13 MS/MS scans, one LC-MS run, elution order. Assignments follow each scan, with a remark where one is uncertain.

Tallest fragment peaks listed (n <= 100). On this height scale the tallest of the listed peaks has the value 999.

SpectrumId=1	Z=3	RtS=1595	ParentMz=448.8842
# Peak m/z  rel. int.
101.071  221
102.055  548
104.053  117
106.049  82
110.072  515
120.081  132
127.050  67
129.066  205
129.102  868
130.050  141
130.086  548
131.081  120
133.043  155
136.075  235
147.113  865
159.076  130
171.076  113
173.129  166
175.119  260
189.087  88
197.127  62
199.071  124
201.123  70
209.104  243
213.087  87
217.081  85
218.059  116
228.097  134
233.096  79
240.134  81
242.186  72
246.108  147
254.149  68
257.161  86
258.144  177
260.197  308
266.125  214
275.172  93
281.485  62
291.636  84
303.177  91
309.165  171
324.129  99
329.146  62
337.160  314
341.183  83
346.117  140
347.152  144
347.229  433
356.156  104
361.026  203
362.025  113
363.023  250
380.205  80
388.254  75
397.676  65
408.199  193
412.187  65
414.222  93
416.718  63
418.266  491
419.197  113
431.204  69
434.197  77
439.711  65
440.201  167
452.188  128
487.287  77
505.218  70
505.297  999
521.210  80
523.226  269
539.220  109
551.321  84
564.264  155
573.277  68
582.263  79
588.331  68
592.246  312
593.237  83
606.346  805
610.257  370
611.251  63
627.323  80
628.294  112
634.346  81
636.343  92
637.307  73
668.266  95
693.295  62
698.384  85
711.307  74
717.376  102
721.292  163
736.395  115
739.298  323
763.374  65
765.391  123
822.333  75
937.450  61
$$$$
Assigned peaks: 147.113 y1 | 260.197 y2 | 347.229 y3 | 418.266 y4 | 505.297 y5 | 606.346 y6 | 937.450 y9 | 573.277 y11^2+ | 637.307 y13^2+ | 129.066 b2 | 337.160 b4 | 408.199 b5 | 523.226 b6 | 610.257 b7 | 739.298 b8 | 129.102 y1-H2O | 130.086 y1-NH3 | 242.186 y2-H2O | 201.123 y4-NH3^2+ | 487.287 y5-H2O | 588.331 y6-H2O | 717.376 y7-H2O | 628.294 y13-H2O^2+ | 505.218 b6-H2O | 592.246 b7-H2O | 593.237 b7-NH3 | 721.292 b8-H2O | 822.333 b9-H2O | 101.071 a2 | 309.165 a4 | 380.205 a5 | 582.263 a7 | 711.307 a8 | 131.081 SA-CO internal | 159.076 SA internal | 171.076 TS-H2O internal | 189.087 TS internal | 199.071 SE-H2O internal | 209.104 AH internal | 217.081 SE internal | 228.097 SAS-H2O internal | 246.108 SAS internal | 266.125 GAH internal | 324.129 HAN(deam) internal | 102.055 Imm-E | 110.072 Imm-H
Interpretation: AGAHAN(deam)SETSASLK - firm, 99%

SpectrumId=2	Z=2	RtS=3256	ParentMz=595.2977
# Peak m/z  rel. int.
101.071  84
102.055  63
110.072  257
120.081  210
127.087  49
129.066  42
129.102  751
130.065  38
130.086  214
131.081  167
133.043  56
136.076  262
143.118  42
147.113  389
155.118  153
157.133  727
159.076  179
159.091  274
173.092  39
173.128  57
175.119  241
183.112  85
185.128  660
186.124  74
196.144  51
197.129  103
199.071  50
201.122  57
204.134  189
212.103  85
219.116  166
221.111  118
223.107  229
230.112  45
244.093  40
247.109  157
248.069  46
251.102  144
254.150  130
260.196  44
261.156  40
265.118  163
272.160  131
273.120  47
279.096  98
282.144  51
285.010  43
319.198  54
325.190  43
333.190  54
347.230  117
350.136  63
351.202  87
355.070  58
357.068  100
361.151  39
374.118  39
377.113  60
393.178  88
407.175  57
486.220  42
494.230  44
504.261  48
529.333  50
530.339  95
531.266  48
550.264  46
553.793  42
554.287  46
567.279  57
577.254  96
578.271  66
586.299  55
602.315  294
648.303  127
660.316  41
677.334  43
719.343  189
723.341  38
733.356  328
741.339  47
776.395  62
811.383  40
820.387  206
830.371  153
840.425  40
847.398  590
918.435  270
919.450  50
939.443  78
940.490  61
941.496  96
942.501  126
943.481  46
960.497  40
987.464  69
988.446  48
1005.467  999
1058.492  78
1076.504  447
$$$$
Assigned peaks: 147.113 y1 | 260.196 y2 | 347.230 y3 | 602.315 y6 | 733.356 y7 | 847.398 y8 | 918.435 y9 | 1005.467 y10 | 1076.504 y11 | 185.128 b2 | 272.160 b3 | 129.102 y1-H2O | 130.086 y1-NH3 | 830.371 y8-NH3 | 987.464 y10-H2O | 988.446 y10-NH3 | 494.230 y10-H2O^2+ | 1058.492 y11-H2O | 254.150 b3-H2O | 325.190 b4-H2O | 157.133 a2 | 131.081 AS-CO internal | 159.076 AS internal | 173.128 SL-CO internal | 183.112 SL-H2O internal | 201.122 SL internal | 212.103 ASA-H2O internal | 230.112 ASA internal | 273.120 SAN internal
Interpretation: IASANMD(-h2o)GTSLK - tentative, 50% or IASANMDGT(-h2o)SLK - speculative, 35% or anything else - speculative, 15%
Same sequence; the site is what is uncertain.

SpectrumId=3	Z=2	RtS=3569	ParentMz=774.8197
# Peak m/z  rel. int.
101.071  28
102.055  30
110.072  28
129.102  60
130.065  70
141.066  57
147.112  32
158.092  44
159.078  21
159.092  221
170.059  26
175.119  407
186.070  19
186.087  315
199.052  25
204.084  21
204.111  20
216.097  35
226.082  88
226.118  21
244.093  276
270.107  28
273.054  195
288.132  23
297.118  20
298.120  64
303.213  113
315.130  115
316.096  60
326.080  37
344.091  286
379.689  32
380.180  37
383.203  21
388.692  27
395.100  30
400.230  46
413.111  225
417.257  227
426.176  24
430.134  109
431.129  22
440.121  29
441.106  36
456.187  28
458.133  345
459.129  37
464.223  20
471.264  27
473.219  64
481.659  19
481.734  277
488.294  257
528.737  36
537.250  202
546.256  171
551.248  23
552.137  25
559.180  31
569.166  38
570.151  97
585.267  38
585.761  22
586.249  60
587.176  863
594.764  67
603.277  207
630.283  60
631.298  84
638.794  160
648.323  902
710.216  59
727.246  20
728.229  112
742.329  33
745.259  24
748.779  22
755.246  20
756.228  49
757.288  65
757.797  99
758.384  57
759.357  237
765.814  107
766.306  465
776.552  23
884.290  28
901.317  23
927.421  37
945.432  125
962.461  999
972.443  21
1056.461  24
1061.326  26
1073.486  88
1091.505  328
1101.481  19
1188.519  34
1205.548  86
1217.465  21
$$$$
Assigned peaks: 175.119 y1 | 303.213 y2 | 417.257 y3 | 488.294 y4 | 648.323 y5 | 388.692 y6^2+ | 962.461 y7 | 481.734 y7^2+ | 1091.505 y8 | 546.256 y8^2+ | 1205.548 y9 | 603.277 y9^2+ | 638.794 y10^2+ | 273.054 b2 | 344.091 b3 | 458.133 b4 | 587.176 b5 | 901.317 b7 | 158.092 y1-NH3 | 400.230 y3-NH3 | 471.264 y4-NH3 | 631.298 y5-NH3 | 759.357 y6-NH3 | 380.180 y6-NH3^2+ | 945.432 y7-NH3 | 473.219 y7-NH3^2+ | 1073.486 y8-H2O | 537.250 y8-H2O^2+ | 1188.519 y9-NH3 | 594.764 y9-NH3^2+ | 630.283 y10-NH3^2+ | 326.080 b3-H2O | 440.121 b4-H2O | 441.106 b4-NH3 | 569.166 b5-H2O | 570.151 b5-NH3 | 755.246 b6-H2O | 756.228 b6-NH3 | 884.290 b7-NH3 | 316.096 a3 | 559.180 a5 | 765.814 precursor-H2O^2+ | 766.306 precursor-NH3^2+ | 186.087 AN internal | 216.097 NE-CO internal | 226.082 NE-H2O internal | 244.093 NE internal | 297.118 EAN-H2O internal | 315.130 EAN internal | 101.071 Imm-Q | 102.055 Imm-E | 159.092 Imm-W
Interpretation: C(pyrocam)EANEWQC(cam)ANKR - fair, 75% or anything else - speculative, 25%

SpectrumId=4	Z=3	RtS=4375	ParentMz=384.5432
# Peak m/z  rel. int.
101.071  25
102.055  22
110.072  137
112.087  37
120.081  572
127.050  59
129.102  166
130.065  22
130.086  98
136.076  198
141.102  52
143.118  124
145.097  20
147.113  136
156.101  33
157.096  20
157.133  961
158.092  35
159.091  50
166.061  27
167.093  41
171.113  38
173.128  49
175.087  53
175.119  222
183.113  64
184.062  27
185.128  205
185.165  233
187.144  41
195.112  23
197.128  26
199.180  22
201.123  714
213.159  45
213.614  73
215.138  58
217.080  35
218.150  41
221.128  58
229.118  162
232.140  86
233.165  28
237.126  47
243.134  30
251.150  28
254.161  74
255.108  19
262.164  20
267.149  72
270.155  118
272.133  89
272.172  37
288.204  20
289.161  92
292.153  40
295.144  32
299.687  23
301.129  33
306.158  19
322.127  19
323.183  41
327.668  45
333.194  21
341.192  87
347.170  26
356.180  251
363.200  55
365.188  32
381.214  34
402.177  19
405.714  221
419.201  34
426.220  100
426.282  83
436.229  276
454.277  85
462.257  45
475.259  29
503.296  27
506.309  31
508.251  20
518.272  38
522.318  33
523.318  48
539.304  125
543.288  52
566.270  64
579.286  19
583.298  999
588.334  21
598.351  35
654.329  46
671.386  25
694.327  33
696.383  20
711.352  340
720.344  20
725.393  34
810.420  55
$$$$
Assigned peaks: 175.119 y1 | 232.140 y2 | 426.220 y3 | 213.614 y3^2+ | 539.304 y4 | 270.155 y4^2+ | 654.329 y5 | 327.668 y5^2+ | 711.352 y6 | 356.180 y6^2+ | 810.420 y7 | 405.714 y7^2+ | 462.257 y8^2+ | 229.118 b2 | 158.092 y1-NH3 | 694.327 y6-NH3 | 201.123 a2 | 110.072 Imm-H | 112.087 Imm-R-NH3
Interpretation: DLLVGDLH(cam)GR - fair, 65% or anything else - speculative, 35%

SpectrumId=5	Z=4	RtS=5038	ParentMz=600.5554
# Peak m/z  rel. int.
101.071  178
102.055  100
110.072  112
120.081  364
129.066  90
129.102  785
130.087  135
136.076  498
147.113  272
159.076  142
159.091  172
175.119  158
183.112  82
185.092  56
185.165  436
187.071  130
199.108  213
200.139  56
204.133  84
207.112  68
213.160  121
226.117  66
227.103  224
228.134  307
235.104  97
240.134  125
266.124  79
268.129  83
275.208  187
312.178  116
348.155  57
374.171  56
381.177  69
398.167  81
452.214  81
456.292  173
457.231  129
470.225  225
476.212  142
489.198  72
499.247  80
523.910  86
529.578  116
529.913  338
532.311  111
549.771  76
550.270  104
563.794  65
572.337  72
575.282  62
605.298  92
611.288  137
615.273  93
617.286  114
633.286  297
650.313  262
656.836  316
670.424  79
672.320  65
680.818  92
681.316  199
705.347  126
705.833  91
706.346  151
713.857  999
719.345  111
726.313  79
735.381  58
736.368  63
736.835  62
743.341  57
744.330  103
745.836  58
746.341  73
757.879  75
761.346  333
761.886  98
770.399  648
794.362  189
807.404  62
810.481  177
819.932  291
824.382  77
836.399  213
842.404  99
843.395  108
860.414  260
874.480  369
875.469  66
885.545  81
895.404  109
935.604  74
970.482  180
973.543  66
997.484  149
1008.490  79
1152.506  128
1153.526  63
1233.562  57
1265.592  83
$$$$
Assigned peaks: 147.113 y1 | 275.208 y2 | 532.311 y4 | 970.482 y8 | 563.794 y9^2+ | 656.836 y10^2+ | 713.857 y11^2+ | 770.399 y12^2+ | 819.932 y13^2+ | 470.225 b4 | 633.286 b5 | 761.346 b6 | 381.177 b6^2+ | 860.414 b7 | 129.102 y1-H2O | 130.087 y1-NH3 | 761.886 y12-NH3^2+ | 268.129 b2-H2O | 452.214 b4-H2O | 227.103 b4-NH3^2+ | 615.273 b5-H2O | 743.341 b6-H2O | 842.404 b7-H2O | 843.395 b7-NH3 | 185.092 PS internal | 185.165 VI-CO internal | 200.139 QV-CO internal | 213.160 VI internal | 228.134 QV internal | 348.155 PSY internal | 457.231 NWR internal | 476.212 PSYQ internal | 575.282 PSYQV internal | 101.071 Imm-Q | 102.055 Imm-E | 136.076 Imm-Y | 159.091 Imm-W
Interpretation: (fo)-EKPSYQVINWRPPEDQEKK - tentative, 45% or EKPS(fo)YQVINWRPPEDQEKK - speculative, 20% or anything else - speculative, 35%
Same sequence; the site is what is uncertain.

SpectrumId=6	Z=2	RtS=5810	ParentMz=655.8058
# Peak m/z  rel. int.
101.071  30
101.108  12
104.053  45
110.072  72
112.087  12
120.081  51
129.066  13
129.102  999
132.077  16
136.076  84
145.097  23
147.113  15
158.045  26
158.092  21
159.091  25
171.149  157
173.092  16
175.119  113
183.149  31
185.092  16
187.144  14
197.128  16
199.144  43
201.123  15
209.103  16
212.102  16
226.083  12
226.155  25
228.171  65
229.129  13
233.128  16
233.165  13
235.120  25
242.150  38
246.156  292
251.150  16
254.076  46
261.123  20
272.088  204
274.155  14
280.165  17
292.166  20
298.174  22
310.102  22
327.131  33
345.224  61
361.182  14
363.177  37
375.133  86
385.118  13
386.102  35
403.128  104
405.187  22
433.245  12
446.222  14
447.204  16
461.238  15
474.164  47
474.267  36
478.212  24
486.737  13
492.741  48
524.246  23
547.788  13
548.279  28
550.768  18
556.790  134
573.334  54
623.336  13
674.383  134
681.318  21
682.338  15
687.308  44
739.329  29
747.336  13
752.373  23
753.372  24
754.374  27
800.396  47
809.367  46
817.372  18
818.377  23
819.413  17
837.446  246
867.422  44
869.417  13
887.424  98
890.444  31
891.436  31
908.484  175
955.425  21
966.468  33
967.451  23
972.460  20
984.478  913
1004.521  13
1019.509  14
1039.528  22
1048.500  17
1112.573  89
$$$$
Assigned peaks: 175.119 y1 | 345.224 y3 | 474.267 y4 | 573.334 y5 | 674.383 y6 | 837.446 y7 | 908.484 y8 | 1039.528 y9 | 158.045 b1 | 272.088 b2 | 403.128 b3 | 474.164 b4 | 158.092 y1-NH3 | 254.076 b2-H2O | 385.118 b3-H2O | 386.102 b3-NH3 | 375.133 a3 | 104.053 Imm-M | 112.087 Imm-R-NH3 | 136.076 Imm-Y
Interpretation: (fo)-ENMAYTVEGIR - good, 85% or anything else - speculative, 15%

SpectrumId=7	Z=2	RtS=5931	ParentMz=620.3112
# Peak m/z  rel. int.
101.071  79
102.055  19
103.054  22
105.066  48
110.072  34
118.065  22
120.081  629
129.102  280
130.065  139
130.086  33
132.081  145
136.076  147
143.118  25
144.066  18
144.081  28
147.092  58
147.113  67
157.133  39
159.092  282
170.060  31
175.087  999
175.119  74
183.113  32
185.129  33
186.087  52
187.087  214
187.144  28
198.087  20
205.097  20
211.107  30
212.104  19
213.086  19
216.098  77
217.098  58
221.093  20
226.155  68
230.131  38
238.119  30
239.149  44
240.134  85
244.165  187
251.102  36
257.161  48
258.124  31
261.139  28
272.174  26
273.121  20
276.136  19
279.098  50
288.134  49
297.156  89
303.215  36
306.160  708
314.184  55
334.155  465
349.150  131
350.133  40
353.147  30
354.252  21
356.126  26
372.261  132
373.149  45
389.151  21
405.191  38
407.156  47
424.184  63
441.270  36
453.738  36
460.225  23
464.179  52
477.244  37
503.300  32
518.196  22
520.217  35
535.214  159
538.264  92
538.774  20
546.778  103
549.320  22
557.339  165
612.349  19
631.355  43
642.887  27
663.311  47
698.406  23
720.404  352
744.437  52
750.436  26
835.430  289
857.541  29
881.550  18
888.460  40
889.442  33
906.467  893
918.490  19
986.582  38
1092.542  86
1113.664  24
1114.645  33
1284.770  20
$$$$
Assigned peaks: 147.113 y1 | 244.165 y2 | 372.261 y3 | 557.339 y5 | 720.404 y6 | 835.430 y7 | 906.467 y8 | 453.738 y8^2+ | 1092.542 y9 | 546.778 y9^2+ | 334.155 b2 | 405.191 b3 | 520.217 b4 | 129.102 y1-H2O | 130.086 y1-NH3 | 226.155 y2-H2O | 354.252 y3-H2O | 888.460 y8-H2O | 889.442 y8-NH3 | 306.160 a2 | 186.087 GQ internal | 221.093 YG internal | 251.102 DY-CO internal | 257.161 QK internal | 258.124 WA internal | 279.098 DY internal | 314.184 GQK internal | 349.150 YGQ internal | 350.133 ADY internal | 373.149 WAD internal | 407.156 ADYG internal | 464.179 DYGQ internal | 477.244 YGQK internal | 101.071 Imm-Q | 120.081 Imm-F | 136.076 Imm-Y | 159.092 Imm-W
Interpretation: FWADYGQKPK - firm, 99%

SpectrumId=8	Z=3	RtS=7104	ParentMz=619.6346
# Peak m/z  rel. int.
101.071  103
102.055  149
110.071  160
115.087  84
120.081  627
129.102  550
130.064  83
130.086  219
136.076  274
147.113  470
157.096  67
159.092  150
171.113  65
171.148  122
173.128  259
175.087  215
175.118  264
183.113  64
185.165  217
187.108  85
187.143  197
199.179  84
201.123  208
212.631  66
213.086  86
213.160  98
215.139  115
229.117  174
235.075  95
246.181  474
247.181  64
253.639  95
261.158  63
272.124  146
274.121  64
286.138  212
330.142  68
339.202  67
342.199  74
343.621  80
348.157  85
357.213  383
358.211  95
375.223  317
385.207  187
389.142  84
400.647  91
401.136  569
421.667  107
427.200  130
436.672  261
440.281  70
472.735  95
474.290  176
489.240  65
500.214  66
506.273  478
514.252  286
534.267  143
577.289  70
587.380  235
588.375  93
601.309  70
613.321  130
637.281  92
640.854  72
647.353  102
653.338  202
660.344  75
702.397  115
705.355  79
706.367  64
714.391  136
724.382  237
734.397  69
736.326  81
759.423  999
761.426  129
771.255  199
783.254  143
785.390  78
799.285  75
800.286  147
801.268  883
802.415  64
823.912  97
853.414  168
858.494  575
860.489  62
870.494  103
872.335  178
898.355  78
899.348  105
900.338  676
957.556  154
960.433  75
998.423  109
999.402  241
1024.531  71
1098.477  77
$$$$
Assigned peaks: 147.113 y1 | 246.181 y2 | 375.223 y3 | 474.290 y4 | 587.380 y5 | 702.397 y6 | 759.423 y7 | 858.494 y8 | 957.556 y9 | 235.075 b2 | 348.157 b3 | 801.268 b7 | 900.338 b8 | 999.402 b9 | 1098.477 b10 | 129.102 y1-H2O | 130.086 y1-NH3 | 357.213 y3-H2O | 330.142 b3-H2O | 783.254 b7-H2O | 872.335 a8 | 272.124 VGD internal | 286.138 GDL internal | 385.207 VGDL internal | 102.055 Imm-E
Interpretation: M(ox)SINAEDVVVGDLVEVK + an aluminium ion in place of three protons (+23.958 Da) (site open) - good, 90%

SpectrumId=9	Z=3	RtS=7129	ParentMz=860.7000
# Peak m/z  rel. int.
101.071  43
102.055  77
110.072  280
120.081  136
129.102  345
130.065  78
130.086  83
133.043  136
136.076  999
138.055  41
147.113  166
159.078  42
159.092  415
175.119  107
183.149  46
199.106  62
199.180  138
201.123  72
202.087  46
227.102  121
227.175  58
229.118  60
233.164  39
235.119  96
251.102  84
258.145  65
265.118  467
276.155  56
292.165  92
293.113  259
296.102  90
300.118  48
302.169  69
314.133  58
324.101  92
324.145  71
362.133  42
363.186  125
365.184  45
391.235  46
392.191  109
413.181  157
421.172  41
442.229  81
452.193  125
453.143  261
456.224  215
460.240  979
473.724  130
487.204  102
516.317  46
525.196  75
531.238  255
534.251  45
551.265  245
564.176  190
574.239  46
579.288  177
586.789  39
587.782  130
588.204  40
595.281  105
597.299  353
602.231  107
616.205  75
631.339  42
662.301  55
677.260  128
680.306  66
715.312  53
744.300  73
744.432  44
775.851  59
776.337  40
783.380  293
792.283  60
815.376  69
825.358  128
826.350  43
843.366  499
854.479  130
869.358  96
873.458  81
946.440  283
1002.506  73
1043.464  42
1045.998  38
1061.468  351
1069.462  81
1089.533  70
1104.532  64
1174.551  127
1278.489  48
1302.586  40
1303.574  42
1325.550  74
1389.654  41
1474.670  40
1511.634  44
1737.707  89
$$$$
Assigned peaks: 147.113 y1 | 276.155 y2 | 363.186 y3 | 460.240 y4 | 597.299 y5 | 783.380 y6 | 392.191 y6^2+ | 946.440 y7 | 473.724 y7^2+ | 1061.468 y8 | 531.238 y8^2+ | 1174.551 y9 | 587.782 y9^2+ | 1325.550 y10 | 1511.634 y11 | 1737.707 y13 | 869.358 y13^2+ | 293.113 b2 | 453.143 b3 | 616.205 b4 | 744.300 b5 | 843.366 b6 | 1069.462 b8 | 129.102 y1-H2O | 130.086 y1-NH3 | 258.145 y2-H2O | 442.229 y4-H2O | 579.288 y5-H2O | 1043.464 y8-H2O | 825.358 b6-H2O | 826.350 b6-NH3 | 413.181 b6-H2O^2+ | 265.118 a2 | 815.376 a6 | 199.106 PE-CO internal | 201.123 LD-CO internal | 227.102 PE internal | 229.118 LD internal | 235.119 HP internal | 292.165 YK internal | 314.133 PSE internal | 324.101 C(cam)Y internal | 324.145 WH internal | 391.235 YKV internal | 452.193 C(cam)YK internal | 551.265 C(cam)YKV internal | 564.176 PEWC(triox) internal | 602.231 DYWH internal | 677.260 PEWC(triox)L internal | 792.283 PEWC(triox)LD internal | 102.055 Imm-E | 110.072 Imm-H | 133.043 Imm-C(cam) | 136.076 Imm-Y | 159.092 Imm-W
Interpretation: YEC(cam)YKVPEWC(triox)LDYWHPSEK - good, 90%

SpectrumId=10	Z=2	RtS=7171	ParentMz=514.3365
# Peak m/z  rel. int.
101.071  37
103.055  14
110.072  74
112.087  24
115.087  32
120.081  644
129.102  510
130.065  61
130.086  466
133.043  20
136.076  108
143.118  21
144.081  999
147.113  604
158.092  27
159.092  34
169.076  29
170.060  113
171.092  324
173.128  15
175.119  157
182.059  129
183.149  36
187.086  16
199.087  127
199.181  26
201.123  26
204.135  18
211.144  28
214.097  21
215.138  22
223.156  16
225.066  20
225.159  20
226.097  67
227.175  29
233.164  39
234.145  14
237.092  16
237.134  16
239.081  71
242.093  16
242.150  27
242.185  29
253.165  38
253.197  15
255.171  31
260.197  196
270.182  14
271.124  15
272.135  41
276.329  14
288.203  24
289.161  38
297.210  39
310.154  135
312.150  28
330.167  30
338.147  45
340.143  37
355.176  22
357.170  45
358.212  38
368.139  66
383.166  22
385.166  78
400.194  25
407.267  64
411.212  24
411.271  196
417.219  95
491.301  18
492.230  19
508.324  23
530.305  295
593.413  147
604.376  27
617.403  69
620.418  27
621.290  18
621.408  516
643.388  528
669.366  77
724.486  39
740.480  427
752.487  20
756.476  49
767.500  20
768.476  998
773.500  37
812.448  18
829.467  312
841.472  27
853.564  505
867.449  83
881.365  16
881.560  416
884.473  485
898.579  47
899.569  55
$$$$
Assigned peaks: 147.113 y1 | 260.197 y2 | 407.267 y3 | 617.403 y5 | 773.500 y6 | 255.171 b2 | 411.271 b3 | 508.324 b4 | 621.408 b5 | 768.476 b6 | 881.560 b7 | 129.102 y1-H2O | 130.086 y1-NH3 | 242.185 y2-H2O | 756.476 y6-NH3 | 491.301 b4-NH3 | 604.376 b5-NH3 | 227.175 a2 | 593.413 a5 | 740.480 a6 | 853.564 a7 | 358.212 PIF internal | 112.087 Imm-R-NH3 | 120.081 Imm-F
Interpretation: (fo)-IIRPIFLK - fair, 80% or anything else - speculative, 20%

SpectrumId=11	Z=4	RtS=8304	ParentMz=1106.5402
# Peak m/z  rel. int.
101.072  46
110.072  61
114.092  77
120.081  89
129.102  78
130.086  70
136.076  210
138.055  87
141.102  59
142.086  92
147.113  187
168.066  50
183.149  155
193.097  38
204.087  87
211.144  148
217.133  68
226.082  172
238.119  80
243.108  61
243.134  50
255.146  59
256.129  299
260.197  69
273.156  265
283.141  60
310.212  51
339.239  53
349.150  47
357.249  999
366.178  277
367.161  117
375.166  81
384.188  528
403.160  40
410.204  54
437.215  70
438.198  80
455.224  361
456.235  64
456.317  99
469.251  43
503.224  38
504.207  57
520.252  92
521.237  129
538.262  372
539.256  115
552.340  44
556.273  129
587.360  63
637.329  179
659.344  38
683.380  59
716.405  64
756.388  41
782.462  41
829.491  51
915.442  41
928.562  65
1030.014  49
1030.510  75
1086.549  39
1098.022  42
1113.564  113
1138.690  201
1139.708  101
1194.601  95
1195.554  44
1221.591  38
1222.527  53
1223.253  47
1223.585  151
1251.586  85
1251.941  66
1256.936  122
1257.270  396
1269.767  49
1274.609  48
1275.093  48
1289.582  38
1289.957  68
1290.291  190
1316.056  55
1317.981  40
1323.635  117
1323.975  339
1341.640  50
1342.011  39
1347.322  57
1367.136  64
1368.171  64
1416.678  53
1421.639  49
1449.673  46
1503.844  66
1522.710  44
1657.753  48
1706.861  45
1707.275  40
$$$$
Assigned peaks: 147.113 y1 | 260.197 y2 | 357.249 y3 | 456.317 y4 | 587.360 y5 | 716.405 y6 | 829.491 y7 | 928.562 y8 | 1138.690 y10 | 1503.844 y13 | 1030.014 y18^2+ | 1086.549 y19^2+ | 1194.601 y21^2+ | 1274.609 y22^2+ | 1367.136 y24^2+ | 1223.253 y32^3+ | 1256.936 y33^3+ | 1289.957 y34^3+ | 1323.635 y35^3+ | 1347.322 y36^3+ | 142.086 b1 | 256.129 b2 | 384.188 b3 | 455.224 b4 | 556.273 b5 | 756.388 b7 | 1113.564 b10 | 129.102 y1-H2O | 130.086 y1-NH3 | 339.239 y3-H2O | 238.119 b2-H2O | 366.178 b3-H2O | 367.161 b3-NH3 | 437.215 b4-H2O | 438.198 b4-NH3 | 538.262 b5-H2O | 637.329 b6-H2O | 114.092 a1 | 183.149 PI-CO internal | 211.144 PI internal | 243.108 NQ internal | 243.134 EI internal | 310.212 PIV internal | 349.150 YGQ internal | 552.340 PIVLE internal | 683.380 PIVLEM internal | 101.072 Imm-Q | 110.072 Imm-H | 120.081 Imm-F | 136.076 Imm-Y | 1030.510 y18^2+ isotope | 1223.585 y32^3+ isotope | 1257.270 y33^3+ isotope | 1290.291 y34^3+ isotope | 1323.975 y35^3+ isotope
Interpretation: (fo)-LNQATVTSNRPGLFYGQC(cam)SEIC(cam)GSNHSFMPIVLEMVPLK - good, 90%

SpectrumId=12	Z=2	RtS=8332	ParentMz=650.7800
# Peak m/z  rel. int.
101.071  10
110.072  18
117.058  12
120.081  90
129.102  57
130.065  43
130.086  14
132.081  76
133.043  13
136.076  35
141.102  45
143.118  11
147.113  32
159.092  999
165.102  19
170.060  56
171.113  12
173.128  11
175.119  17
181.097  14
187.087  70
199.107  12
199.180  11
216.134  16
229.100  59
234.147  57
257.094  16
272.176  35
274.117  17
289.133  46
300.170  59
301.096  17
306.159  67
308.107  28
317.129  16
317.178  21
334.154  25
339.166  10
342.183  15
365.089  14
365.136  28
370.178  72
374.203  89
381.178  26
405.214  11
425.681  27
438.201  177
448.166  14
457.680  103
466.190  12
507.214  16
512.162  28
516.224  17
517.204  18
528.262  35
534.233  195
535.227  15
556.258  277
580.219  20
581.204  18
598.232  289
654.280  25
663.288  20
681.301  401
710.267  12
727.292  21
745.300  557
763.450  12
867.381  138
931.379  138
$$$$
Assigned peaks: 147.113 y1 | 234.147 y2 | 381.178 y3 | 438.201 y4 | 598.232 y5 | 745.300 y6 | 931.379 y7 | 466.190 y7^2+ | 257.094 b2 | 370.178 b3 | 556.258 b4 | 129.102 y1-H2O | 130.086 y1-NH3 | 216.134 y2-H2O | 374.203 y4-CH4SO | 534.233 y5-CH4SO | 580.219 y5-H2O | 581.204 y5-NH3 | 681.301 y6-CH4SO | 727.292 y6-H2O | 867.381 y7-CH4SO | 457.680 y7-NH3^2+ | 229.100 a2 | 342.183 a3 | 528.262 a4 | 272.176 LW-CO internal | 300.170 LW internal | 306.159 WF-CO internal | 308.107 FC(cam) internal | 334.154 WF internal | 512.162 FC(cam)GM(ox) internal | 120.081 Imm-F | 133.043 Imm-C(cam) | 159.092 Imm-W
Interpretation: C(pyrocam)LLWFC(cam)GM(ox)SK - fair, 75% or anything else - speculative, 25%

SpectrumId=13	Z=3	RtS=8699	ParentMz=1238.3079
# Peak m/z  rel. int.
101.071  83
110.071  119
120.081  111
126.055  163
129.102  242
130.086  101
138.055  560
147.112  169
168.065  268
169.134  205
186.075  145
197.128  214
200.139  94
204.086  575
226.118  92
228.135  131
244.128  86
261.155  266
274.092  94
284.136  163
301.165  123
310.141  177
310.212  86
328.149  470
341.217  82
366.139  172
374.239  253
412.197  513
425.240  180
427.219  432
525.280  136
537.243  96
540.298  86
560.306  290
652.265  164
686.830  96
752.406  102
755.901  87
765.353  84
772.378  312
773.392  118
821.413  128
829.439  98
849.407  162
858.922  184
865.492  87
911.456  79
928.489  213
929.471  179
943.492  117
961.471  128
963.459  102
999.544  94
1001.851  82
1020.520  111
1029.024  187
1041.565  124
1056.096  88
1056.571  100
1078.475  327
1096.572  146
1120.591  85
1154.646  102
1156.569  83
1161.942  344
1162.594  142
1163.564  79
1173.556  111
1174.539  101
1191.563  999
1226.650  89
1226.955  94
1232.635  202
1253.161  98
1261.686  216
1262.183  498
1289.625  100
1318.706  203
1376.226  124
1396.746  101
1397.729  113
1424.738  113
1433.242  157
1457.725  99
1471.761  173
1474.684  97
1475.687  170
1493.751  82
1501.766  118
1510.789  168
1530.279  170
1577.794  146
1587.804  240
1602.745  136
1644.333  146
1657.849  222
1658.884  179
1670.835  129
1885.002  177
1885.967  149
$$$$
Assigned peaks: 147.112 y1 | 261.155 y2 | 374.239 y3 | 560.306 y5 | 772.378 y7 | 928.489 y8 | 1041.565 y9 | 1154.646 y10 | 1396.746 y12 | 1510.789 y13 | 755.901 y13^2+ | 1657.849 y14 | 829.439 y14^2+ | 1885.002 y16 | 999.544 y17^2+ | 1056.096 y18^2+ | 1261.686 y21^2+ | 328.149 b3 | 427.219 b4 | 540.298 b5 | 849.407 b8 | 963.459 b9 | 1078.475 b10 | 1191.563 b11 | 1474.684 b13 | 1602.745 b14 | 129.102 y1-H2O | 130.086 y1-NH3 | 244.128 y2-NH3 | 911.456 y8-NH3 | 1493.751 y13-NH3 | 1253.161 y21-NH3^2+ | 310.141 b3-H2O | 1173.556 b11-H2O | 1174.539 b11-NH3 | 821.413 a8 | 1163.564 a11 | 1232.635 precursor-NH3^3+ | 169.134 PV-CO internal | 197.128 PV internal | 200.139 LN-CO internal | 228.135 LN internal | 284.136 PW internal | 310.212 PVI internal | 341.217 LLN internal | 412.197 PWQ internal | 425.240 PVID internal | 525.280 LPWQ internal | 752.406 PWQLLN internal | 101.071 Imm-Q | 110.071 Imm-H | 120.081 Imm-F | 1262.183 y21^2+ isotope | 1475.687 b13 isotope
Interpretation: (fo)-TTPVIDGHNDLPWQLLNLFNNQLLRPDADLNK - good, 90%

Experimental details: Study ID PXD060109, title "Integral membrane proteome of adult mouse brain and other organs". The sample under study is from Mus musculus. Sample conditions: genotype: wild type; material: kidney; extract: integral membrane fraction (carbonate-extracted); time: adult. Digestion: trypsin.